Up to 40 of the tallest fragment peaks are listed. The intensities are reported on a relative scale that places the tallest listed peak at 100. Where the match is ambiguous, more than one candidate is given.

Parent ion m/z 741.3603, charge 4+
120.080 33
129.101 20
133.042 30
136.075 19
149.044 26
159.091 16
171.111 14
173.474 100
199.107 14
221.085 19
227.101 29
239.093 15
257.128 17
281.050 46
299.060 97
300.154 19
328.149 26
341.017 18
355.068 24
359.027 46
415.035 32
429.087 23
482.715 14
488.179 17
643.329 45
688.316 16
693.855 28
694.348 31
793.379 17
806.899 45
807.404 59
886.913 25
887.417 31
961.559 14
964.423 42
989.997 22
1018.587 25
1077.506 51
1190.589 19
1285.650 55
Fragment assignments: imm(F) (120.08) | y1-H2O (129.10) | imm(C(cam)) (133.04) | internal PET (328.15) | b8(2+) (482.72) | internal C(cam)PET (488.18) | y12(2+) (643.33) | b6 (688.32) | y13(2+) (693.86) | y15(2+) (806.90) | y15(2+) isotope (807.40) | y16(2+) (886.91) | y16(2+) isotope (887.42) | b8 (964.42) | b9 (1077.51) | b10 (1190.59) | y12 (1285.65)
First choice: DLKSDEFELIC(cam)PETPGQTVEHTAFAK
Estimated confidence: high
Modifications: carbamidomethylation on C11
Elemental formula: C130H200N32O45S
Mass error: +1.9 ppm
Cleavages seen: 7 of 25
Residues the ladder does not order: D1-E6, F7-E8, P12-E13, P15-K26

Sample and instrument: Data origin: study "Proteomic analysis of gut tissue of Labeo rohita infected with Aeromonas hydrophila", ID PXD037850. Sample species: Labeo rohita. Experimental condition: material: intestine tissue; treatment: vehicle (PBS injection); time: 48 hours post infection. Cleavage enzyme: trypsin. Precursors were fragmented using HCD; instrument: Orbitrap Fusion.